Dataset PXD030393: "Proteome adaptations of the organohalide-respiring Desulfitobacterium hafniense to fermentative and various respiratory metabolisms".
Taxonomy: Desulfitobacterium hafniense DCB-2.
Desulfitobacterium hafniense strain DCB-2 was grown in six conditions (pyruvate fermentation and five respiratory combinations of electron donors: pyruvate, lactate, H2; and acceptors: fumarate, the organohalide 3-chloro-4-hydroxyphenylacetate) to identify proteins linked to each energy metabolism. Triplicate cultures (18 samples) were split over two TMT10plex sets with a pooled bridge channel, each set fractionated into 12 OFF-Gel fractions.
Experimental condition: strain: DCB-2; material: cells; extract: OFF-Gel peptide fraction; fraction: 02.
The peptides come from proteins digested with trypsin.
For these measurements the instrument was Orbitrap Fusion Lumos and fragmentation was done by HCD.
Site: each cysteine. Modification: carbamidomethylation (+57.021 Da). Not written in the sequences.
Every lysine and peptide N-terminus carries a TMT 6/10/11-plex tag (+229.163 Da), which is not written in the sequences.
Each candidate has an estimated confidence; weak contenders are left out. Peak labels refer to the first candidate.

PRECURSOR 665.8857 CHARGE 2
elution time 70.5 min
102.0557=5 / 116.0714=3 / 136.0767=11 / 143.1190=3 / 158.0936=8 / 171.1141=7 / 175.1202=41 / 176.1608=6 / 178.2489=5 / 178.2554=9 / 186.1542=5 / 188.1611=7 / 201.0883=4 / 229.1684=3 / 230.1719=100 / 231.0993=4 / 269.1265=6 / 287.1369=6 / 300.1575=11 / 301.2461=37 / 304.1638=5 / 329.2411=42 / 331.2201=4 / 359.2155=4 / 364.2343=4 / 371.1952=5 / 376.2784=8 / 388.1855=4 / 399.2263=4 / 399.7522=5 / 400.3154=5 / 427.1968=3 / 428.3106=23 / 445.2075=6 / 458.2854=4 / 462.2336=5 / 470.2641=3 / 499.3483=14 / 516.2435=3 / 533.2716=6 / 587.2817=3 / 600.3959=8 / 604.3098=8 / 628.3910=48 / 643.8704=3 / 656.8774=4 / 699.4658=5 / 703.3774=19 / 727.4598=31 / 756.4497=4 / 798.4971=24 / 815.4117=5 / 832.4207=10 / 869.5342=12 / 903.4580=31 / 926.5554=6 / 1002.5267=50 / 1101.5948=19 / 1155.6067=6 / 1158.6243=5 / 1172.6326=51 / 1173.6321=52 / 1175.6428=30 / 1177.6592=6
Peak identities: 175.1202: y1 +R | 304.1638: y2 +E | 462.2336: y4 +GT | 533.2716: y5 +A | 604.3098: y6 +A | 703.3774: y7 +V | 832.4207: y8 +Q[+0.9840] | 903.4580: y9 +A | 1002.5267: y10 +V | 329.2411: b1 +V | 428.3106: b2 +V | 499.3483: b3 +A | 628.3910: b4 +Q[+0.9840] | 727.4598: b5 +V | 798.4971: b6 +A | 869.5342: b7 +A | 926.5554: b8 +G | 158.0936: y1-NH3 | 287.1369: y2-NH3 | 388.1855: y3-NH3 | 445.2075: y4-NH3 | 516.2435: y5-NH3 | 587.2817: y6-NH3 | 301.2461: a1 | 400.3154: a2 | 600.3959: a4 | 699.4658: a5 | 656.8774: precursor-H2O++ | 143.1190: internal VA-CO | 171.1141: internal VA | 201.0883: internal AQ[+0.9840] | 231.0993: internal TE | 300.1575: internal VAQ[+0.9840] | 371.1952: internal AQ[+0.9840]VA | 399.2263: internal VAQ[+0.9840]V | 102.0557: immonium E | 230.1719: intact tag
First choice: VVAQ[+0.9840]VAAGTER, 0.99
Chemical formula: C54[13C]4H100N15[15N]O19 | Error: +8.5 ppm | Matched intensity: 69% | Cleavages seen: 10 of 10 | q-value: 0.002 | Protein match: CO dehydrogenase/acetyl-CoA synthase delta subunit, TIM barrel (Dhaf_2796, B8FXA1) | Protein positions: 143-153 | Organism: Desulfitobacterium hafniense | Observed mass: 1329.757 Da | Residues the ladder does not order: none